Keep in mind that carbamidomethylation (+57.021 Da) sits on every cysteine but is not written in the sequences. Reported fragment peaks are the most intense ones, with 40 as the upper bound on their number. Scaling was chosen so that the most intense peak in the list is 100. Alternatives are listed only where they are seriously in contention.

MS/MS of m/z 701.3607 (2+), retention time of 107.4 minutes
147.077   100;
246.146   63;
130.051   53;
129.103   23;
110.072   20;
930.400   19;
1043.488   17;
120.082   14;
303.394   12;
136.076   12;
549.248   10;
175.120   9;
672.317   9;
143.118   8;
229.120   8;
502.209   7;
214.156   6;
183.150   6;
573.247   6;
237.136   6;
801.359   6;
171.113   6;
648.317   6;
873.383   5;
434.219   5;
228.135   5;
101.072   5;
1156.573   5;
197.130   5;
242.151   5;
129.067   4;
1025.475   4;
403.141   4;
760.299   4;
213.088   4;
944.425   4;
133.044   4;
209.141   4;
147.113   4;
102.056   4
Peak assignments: 147.077 is y1 +Q | 246.146 is y2 +V | 171.113 is b2 +AV | 228.135 is b3 +G | 573.247 is b6 +CGQ | 672.317 is b7 +V | 801.359 is b8 +E | 930.400 is b9 +E | 1043.488 is b10 +L | 1156.573 is b11 +I | 129.067 is y1-H2O | 130.051 is y1-NH3 | 229.120 is y2-NH3 | 1025.475 is b10-H2O | 143.118 is a2 | 403.141 is int. GCGQ | 101.072 is imm(Q) | 102.056 is imm(E) | 133.044 is imm(C(cam))
Matches:
#1 AVGCGQVEELIVQ (high)
Modifications: only the fixed ones | Molecular formula: C59H100N16O21S | Precursor mass error: +7.0 ppm | Source protein: NADH dehydrogenase (Ubiquinone) 13 kDa B subunit (ND-13B, Q9VTB4) | Taxon: Drosophila melanogaster | Measured neutral mass: 1400.707 Da | Cleavage: one end was not made by the enzyme

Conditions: The sample comes from Drosophila melanogaster. Proteins were proteolysed with trypsin. Method used for fragmentation: HCD.